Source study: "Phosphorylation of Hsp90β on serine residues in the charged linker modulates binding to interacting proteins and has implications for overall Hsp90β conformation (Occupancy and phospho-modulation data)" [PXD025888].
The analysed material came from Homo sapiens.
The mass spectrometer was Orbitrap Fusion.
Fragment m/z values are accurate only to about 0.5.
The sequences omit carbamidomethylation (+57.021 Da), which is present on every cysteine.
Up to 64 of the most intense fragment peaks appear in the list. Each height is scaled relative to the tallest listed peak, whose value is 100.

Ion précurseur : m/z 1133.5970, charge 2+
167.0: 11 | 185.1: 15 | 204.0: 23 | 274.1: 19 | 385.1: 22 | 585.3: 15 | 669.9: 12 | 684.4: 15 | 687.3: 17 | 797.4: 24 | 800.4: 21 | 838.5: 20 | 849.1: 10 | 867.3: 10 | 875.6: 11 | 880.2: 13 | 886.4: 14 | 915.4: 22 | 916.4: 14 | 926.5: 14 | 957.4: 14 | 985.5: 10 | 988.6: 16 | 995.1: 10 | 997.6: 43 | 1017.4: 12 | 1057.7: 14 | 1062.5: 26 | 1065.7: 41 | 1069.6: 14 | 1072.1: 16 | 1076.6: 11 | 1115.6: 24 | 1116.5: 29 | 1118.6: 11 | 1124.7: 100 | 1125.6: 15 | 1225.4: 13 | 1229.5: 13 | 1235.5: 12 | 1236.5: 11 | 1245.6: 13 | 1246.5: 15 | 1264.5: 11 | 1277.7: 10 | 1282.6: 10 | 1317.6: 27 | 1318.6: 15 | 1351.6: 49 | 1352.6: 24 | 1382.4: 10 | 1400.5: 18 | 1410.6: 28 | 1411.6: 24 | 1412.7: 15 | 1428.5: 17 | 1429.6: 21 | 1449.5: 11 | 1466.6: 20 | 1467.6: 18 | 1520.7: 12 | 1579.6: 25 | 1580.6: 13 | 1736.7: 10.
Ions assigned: {"y1": 185.1, "y5": 585.3, "y7": 797.4, "y8": 926.5, "y9": 1062.5, "y11": 1264.5, "y12": 1351.6, "y13": 1466.6, "y14": 1579.6, "y18++": 997.6, "y19++": 1065.7, "b6": 687.3, "b7": 800.4, "b8": 915.4, "y1-H2O": 167.0, "y11-H2O": 1246.5, "b9-NH3": 985.5, "y3 or b3-NH3": 385.1, "prec-H2O++": 1124.7, "b8 isotope": 916.4, "y12 isotope": 1352.6, "y13 isotope": 1467.6, "y14 isotope": 1580.6}
First choice: K(+8)K(+8)EEGVIDSSDK(+8)EIVAEAER(+10)
Conf.: 99%
Elemental formula: C69[13C]24H158N16[15N]10O37
Theoretical neutral mass: 2265.1790 Da
Precursor error: +0.2 ppm
From protein: Eukaryotic translation initiation factor 5 (EIF5, P55010)
Position in protein: 250-269
Order not fixed by the main ion series: E3-V6, S10-D11, I14-V15, A16-E19